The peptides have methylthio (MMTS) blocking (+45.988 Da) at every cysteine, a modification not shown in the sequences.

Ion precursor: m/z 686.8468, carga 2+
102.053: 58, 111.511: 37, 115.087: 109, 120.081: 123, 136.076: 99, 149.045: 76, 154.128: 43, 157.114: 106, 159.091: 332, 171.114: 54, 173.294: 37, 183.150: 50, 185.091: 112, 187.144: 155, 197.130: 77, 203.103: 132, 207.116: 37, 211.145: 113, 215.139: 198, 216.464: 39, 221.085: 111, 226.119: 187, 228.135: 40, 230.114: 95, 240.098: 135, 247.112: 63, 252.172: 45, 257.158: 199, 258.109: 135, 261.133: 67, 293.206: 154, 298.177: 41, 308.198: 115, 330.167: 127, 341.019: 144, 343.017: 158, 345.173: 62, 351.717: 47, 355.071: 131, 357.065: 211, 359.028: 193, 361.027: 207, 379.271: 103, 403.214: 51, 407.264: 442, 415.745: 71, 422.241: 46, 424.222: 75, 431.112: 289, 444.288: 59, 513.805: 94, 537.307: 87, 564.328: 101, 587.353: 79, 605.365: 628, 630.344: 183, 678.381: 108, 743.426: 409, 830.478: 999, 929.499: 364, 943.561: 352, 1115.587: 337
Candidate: EQWWLNLRPM (confident)
Modifications: none
Chemical formula: C64H93N17O15S
Calculated monoisotopic mass: 1371.6758 Da
Backbone bonds with an ion: 6 of 9
Precursor neutral mass: 1371.679 Da
Order not shown by the fragments: E1-Q2, N6-L7, P9-M10
Peak identities: 743.426 y6, 929.499 y7, 1115.587 y8, 159.091 imm. W, 630.344 y5, 240.098 b2-H2O, 258.109 b2, 230.114 a2, 247.112 y2, 102.053 a1, 403.214 y3

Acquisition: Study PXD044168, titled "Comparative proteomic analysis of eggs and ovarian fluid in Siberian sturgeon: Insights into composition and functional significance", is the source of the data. Biological source: Acipenser baerii. Egg proteins extracted in urea/CHAPS lysis buffer; FASP digestion with TCEP/MMTS and trypsin; Evosep One 88 min gradient on C18 AQ column; Orbitrap Exploris 480 data-dependent acquisition, top 40, HCD NCE 30%. Protein digestion was performed with trypsin. The instrument in this experiment was Orbitrap Exploris 480.